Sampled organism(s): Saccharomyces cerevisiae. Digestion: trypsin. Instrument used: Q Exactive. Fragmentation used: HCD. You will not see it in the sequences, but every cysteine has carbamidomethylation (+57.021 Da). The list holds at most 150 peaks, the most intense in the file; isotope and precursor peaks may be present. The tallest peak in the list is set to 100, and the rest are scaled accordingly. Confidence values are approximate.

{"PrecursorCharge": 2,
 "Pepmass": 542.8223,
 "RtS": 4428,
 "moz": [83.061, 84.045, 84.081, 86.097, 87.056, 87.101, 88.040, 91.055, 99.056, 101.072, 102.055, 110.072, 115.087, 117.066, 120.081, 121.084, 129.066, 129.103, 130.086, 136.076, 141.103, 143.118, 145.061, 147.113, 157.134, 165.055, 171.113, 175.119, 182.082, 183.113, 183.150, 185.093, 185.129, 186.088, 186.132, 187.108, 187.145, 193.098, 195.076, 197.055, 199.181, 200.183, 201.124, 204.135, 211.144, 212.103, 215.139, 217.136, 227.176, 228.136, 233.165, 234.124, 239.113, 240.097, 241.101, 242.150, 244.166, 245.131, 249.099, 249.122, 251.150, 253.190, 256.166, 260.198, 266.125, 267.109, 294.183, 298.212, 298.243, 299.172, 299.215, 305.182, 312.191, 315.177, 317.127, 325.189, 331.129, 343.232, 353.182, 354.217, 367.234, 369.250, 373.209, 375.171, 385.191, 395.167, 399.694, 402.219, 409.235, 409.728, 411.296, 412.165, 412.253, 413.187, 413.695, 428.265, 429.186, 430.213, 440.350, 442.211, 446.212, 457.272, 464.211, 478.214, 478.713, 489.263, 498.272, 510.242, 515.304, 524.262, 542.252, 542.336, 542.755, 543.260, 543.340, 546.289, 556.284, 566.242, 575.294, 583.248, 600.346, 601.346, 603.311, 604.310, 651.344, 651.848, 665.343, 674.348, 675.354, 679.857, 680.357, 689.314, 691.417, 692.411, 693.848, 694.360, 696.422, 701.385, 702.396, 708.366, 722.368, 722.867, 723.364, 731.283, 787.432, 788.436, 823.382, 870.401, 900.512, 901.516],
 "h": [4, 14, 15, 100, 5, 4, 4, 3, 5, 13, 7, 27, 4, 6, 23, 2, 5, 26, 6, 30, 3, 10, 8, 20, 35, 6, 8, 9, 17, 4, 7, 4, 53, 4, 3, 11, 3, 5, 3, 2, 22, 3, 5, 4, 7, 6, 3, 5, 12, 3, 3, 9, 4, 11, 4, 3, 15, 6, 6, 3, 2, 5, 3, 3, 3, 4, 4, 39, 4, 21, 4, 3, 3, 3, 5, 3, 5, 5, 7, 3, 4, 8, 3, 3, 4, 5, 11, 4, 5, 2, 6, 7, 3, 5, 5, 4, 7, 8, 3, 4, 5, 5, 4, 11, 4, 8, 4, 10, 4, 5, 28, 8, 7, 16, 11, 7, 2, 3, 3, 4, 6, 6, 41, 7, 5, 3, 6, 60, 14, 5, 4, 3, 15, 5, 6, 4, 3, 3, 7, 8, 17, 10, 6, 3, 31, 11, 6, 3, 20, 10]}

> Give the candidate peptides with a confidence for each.
AILLAGGPSTGK
Certainty: very strong, 99%

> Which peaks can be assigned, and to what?
84.081: imm K-NH3
86.097: imm L/I
87.101: imm L/I iso1
129.103: y1-H2O
130.086: y1-NH3
147.113: y1
157.134: a2
185.129: b2
186.088: int. AGG
186.132: b2 iso1
187.108: y2-NH3
204.135: y2
212.103: int. GGP
242.150: int. LAG
298.212: b3
299.172: int. LAGG
299.215: b3 iso1
305.182: y3
411.296: b4
489.263: y5
546.289: y6
603.311: y7
604.310: y7 iso1
674.348: y8
675.354: y8 iso1
787.432: y9
788.436: y9 iso1
900.512: y10
901.516: y10 iso1

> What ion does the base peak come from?
That peak, m/z 86.097, is imm L/I: the immonium ion of leucine or isoleucine.